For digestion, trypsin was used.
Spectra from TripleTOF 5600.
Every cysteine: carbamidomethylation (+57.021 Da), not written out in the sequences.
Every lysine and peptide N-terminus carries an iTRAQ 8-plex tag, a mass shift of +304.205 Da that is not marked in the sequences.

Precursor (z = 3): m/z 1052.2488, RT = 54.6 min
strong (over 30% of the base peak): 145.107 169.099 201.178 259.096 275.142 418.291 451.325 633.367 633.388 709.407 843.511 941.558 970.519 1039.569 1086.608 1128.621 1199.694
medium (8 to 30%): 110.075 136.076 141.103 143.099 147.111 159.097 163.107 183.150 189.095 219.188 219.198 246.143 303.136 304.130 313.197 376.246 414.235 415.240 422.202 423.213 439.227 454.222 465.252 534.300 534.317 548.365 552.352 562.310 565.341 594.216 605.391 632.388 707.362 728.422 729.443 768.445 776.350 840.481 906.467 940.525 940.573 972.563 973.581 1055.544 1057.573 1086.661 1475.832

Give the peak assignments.
- 136.076: immonium Y
- 376.246: b1
- 451.325: y1
- 454.222: PIEN internal
- 534.317: b3
- 565.341: y2
- 605.391: a4
- 633.388: b4
- 728.422: y3
- 840.481: y13^2
- 843.511: b6
- 970.519: y5
- 972.563: b7
- 1039.569: y6-18
- 1057.573: y6
- 1086.608: b8
- 1128.621: y7
- 1199.694: b9
- 1475.832: b11

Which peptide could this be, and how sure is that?
ATGVPIENILYLGGPNIASEIYNK
ID confidence: confident
Competing matches: none close